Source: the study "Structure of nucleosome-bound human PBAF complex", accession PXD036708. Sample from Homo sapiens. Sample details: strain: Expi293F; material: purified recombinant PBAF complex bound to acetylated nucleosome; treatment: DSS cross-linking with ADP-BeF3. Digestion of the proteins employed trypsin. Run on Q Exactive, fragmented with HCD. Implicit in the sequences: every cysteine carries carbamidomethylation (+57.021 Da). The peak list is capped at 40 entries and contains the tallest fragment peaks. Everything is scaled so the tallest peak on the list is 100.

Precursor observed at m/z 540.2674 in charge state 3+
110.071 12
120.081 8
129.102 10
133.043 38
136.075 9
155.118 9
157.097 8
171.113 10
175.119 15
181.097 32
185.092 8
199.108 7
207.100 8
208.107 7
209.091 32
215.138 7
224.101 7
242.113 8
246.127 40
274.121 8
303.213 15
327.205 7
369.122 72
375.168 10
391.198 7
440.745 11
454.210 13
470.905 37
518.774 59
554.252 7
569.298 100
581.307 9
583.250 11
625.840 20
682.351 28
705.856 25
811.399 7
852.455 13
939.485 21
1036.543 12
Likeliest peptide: (pyro)-EPCITPSGITYDRK
Probability correct: 75%
Alternative assignments: another sequence or form (prob. 25%)
Explained peaks:
mz,ion
129.10,y1-H2O
133.04,imm C(cam)
136.08,imm Y
157.10,int. PS-CO
171.11,int. GI
181.10,a2
185.09,int. PS
199.11,int. TP
209.09,b2
215.14,int. IT
224.10,int. PSG-H2O
242.11,int. PSG
246.13,int. CI-CO
274.12,int. CI
303.21,y2
369.12,b3
375.17,int. CIT
470.91,y12(3+)
518.77,y9(2+)
569.30,y10(2+)
581.31,y4
583.25,b5
625.84,y11(2+)
682.35,y5
705.86,y12(2+)
852.46,y7
939.49,y8
1036.54,y9